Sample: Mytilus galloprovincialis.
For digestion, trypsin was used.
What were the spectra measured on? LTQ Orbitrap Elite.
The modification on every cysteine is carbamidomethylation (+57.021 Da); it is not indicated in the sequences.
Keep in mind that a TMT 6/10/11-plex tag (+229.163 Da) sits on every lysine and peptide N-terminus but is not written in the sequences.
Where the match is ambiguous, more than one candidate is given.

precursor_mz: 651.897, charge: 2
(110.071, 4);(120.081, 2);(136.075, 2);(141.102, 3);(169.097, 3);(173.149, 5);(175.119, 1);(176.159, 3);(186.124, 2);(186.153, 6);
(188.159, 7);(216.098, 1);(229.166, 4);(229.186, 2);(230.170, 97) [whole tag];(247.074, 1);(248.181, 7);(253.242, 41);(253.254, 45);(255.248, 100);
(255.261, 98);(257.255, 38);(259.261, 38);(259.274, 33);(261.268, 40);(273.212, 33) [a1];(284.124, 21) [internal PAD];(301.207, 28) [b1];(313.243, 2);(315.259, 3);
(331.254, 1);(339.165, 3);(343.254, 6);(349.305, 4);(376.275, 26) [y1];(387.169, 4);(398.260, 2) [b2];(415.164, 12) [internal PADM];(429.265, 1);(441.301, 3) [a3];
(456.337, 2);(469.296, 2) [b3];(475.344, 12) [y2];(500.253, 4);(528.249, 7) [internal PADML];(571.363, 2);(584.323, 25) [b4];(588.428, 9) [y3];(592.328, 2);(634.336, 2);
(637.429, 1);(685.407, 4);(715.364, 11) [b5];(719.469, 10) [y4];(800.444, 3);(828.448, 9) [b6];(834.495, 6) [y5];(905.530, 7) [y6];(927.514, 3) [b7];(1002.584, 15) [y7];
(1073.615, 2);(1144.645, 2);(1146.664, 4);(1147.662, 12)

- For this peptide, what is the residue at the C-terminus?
  Lysine, i.e. K.

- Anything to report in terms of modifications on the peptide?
  No, there is none to report.

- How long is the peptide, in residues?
  8 residues.

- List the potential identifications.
  1. APADMLVK, 99%